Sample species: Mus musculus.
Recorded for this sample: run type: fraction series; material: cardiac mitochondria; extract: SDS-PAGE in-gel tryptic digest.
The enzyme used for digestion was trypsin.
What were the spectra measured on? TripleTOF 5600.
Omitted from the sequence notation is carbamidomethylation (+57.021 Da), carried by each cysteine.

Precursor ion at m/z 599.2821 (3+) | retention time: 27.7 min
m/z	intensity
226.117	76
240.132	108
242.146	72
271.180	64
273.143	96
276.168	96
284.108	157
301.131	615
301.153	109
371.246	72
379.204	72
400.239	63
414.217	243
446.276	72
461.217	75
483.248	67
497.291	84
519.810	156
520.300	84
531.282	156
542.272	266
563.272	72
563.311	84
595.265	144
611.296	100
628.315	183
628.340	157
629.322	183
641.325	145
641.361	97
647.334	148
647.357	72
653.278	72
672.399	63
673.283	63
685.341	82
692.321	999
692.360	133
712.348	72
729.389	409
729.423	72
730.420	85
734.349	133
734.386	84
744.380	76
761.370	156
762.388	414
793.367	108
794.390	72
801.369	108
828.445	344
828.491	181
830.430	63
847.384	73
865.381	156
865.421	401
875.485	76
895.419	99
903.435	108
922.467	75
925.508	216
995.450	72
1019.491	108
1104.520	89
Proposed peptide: YHIQVCTTTPCM[+15.9949]LR
Estimated confidence: confident
Competing matches: nothing close
Mods: oxidation on M12 | Formula: C75H122N22O23S3 | Monoisotopic mass: 1794.8215 Da | Precursor error: +1.6 ppm | Bonds covered: 7 of 13 | Protein: NADH dehydrogenase [ubiquinone] flavoprotein 2, mitochondrial (Ndufv2, Q9D6J6) | Species: Mus musculus | Order taken from the database: Y1-H2, V5-C6, C11-R14
Peak labels: 271.180 -> y2-NH3 | 301.131 -> b2 | 414.217 -> b3 | 542.272 -> b4 | 595.265 -> y4 | 692.321 -> y5 | 793.367 -> y6 | 801.369 -> b6 | 995.450 -> y8 | 1104.520 -> b9